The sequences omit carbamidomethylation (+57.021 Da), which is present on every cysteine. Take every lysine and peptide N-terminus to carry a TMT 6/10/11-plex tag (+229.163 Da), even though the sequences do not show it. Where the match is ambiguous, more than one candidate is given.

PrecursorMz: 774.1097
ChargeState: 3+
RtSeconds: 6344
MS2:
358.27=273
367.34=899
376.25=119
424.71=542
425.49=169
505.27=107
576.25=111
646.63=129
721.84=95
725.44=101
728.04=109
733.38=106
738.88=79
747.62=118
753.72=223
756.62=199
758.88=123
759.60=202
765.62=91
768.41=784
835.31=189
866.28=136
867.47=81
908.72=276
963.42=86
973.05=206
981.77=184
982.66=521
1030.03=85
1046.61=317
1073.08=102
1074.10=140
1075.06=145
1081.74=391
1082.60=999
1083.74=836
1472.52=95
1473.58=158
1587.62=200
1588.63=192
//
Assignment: QFFTLYNTLDDKK [99%]
Monoisotopic mass: 2319.3083 Da | Bond coverage: 9 of 12 | Protein match: Coiled-coil domain-containing protein 93 (Ccdc93, Q7TQK5) | Taxon: Mus musculus | Precursor neutral mass: 2319.307 Da | Residues whose order the peaks leave open: T4-L5, N7-L9
Peak annotations:
  358.27 b1 or y1-18
  367.34 y2^2+
  376.25 y1
  424.71 y3^2+
  505.27 b2
  646.63 y7^2+
  725.44 a4
  728.04 y8^2+ or b10-18^2+
  733.38 y2
  768.41 prec-18^3+
  835.31 y10^2+
  866.28 b5
  867.47 b5 13C
  908.72 y11^2+
  963.42 y4
  973.05 b12^2+ or y12-18^2+
  981.77 y12^2+
  1472.52 b10
  1587.62 b11
  1588.63 b11 13C

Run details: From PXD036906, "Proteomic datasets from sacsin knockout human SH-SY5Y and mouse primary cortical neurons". In terms of species, the sample is from Mus musculus. The sample was digested using trypsin. Fragmented using CID. Fragment masses are of low resolution, good to about 0.5 m/z.